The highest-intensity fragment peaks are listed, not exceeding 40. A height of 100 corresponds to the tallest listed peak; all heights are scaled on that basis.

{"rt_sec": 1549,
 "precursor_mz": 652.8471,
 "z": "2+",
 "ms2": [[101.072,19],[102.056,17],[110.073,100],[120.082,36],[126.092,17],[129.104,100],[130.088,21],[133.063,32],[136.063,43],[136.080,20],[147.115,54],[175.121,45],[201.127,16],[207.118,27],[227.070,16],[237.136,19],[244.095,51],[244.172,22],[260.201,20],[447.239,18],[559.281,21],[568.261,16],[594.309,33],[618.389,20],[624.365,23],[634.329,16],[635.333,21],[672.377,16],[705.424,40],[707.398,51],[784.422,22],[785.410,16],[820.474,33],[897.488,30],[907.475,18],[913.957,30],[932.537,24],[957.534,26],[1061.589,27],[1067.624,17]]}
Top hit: DQENLSSTALVK
Estimated confidence: 90%
Other candidates: none close
Mods: none
Theoretical neutral mass: 1303.6620 Da
Mass error: +13.5 ppm
Cleavages seen: 5 of 11
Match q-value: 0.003
Termini: one end was not made by the enzyme
Identified fragments: 147.115 is y1 +K, 618.389 is y6, 705.424 is y7 +S, 932.537 is y9 +NL, 1061.589 is y10 +E, 244.095 is b2 +DQ, 129.104 is y1-H2O, 130.088 is y1-NH3, 227.070 is b2-NH3, 101.072 is immonium Q, 102.056 is immonium E

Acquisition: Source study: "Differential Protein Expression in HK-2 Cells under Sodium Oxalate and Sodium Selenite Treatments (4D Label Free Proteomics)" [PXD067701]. The sample under study is from Homo sapiens. Conditions of this sample: strain: HK-2; material: cells; treatment: sodium oxalate. Enzymatic digestion was performed using trypsin. Setup: Q Exactive, HCD.